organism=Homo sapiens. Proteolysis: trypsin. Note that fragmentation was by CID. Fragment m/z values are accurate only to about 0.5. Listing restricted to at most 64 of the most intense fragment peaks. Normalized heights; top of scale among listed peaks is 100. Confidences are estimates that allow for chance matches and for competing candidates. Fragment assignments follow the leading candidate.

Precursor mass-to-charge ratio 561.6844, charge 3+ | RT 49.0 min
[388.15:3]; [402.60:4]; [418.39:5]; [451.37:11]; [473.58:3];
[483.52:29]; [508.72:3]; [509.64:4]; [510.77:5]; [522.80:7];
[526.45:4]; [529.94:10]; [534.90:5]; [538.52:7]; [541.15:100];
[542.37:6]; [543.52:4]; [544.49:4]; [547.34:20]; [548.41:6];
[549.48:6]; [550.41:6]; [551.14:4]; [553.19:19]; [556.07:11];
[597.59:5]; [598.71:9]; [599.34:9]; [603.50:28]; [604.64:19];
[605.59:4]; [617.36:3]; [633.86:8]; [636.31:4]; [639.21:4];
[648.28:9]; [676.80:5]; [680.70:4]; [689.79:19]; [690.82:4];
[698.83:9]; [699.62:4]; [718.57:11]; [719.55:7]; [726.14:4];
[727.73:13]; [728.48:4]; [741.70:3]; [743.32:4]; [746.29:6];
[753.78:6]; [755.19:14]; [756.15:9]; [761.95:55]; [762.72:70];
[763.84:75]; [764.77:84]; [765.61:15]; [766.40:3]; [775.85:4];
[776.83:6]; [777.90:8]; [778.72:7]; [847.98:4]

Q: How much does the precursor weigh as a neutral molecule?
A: From (m/z − 1.00728) × 3 we get 1682.031 Da.

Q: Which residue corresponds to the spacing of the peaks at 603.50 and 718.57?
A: The gap equals 115.07 and corresponds to aspartate (D), which has a residue mass of 115.03.

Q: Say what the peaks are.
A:
y5 603.50
y6 718.57
b1 418.39
b3++ 483.52
b4++ 541.15
b6++ 648.28
b7++ 698.83
b8++ 755.19
precursor-H2O+++ 556.07
y6 isotope 719.55

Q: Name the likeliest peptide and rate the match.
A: (tmtpro)-IK(tmtpro)DDLTTIR
Conf.: highly likely, 95%
Runners-up: none

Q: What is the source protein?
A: HAUS augmin-like complex subunit 6 (HAUS6, Q7Z4H7), residues 358 to 366.

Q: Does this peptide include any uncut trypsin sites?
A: 1: after K2.